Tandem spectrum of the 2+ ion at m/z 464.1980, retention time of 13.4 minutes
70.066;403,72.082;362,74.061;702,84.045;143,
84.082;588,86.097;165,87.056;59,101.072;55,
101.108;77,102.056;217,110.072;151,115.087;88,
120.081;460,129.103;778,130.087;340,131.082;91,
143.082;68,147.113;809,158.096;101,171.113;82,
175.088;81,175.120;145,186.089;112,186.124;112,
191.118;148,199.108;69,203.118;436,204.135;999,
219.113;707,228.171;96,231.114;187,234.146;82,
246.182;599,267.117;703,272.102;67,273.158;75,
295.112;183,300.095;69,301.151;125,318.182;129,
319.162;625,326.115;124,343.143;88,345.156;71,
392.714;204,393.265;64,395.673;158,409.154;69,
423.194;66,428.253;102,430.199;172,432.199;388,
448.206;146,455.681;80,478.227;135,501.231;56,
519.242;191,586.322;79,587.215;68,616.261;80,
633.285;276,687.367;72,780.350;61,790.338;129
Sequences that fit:
- M(ox)FNAEN(deam)GK, firm, 98%
Modified residues: oxidation on M1 and deamidation on N6
Matched intensity: 56%
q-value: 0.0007
Source protein: Transaldolase (TALDO1, P37837)
Location: 330-337
Order not fixed by the main ion series: none
Matched peaks: imm(E-18) at 84.045 | imm(K-17) at 84.082 | imm(N) at 87.056 | imm(K) at 101.108 | imm(E) at 102.056 | imm(F) at 120.081 | y1-18 at 129.103 | y1-17 at 130.087 | y1 at 147.113 | y2-18 at 186.124 | y2 at 204.135 | b2-64 at 231.114 | a2 at 267.117 | b2 at 295.112 | y3-18 at 301.151 | y3 at 319.162 | b3-64 at 345.156 | b3 at 409.154 | y4-18 at 430.199 | precursor-64^2 at 432.199 | y4 at 448.206 | precursor-17^2 at 455.681 | y5-18 at 501.231 | y5 at 519.242 | y6-17 at 616.261 | y6 at 633.285 | y7 at 780.350

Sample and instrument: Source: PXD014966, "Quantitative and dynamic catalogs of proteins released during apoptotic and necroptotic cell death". Sample: Homo sapiens. Digest: trypsin. Which fragmentation method? HCD.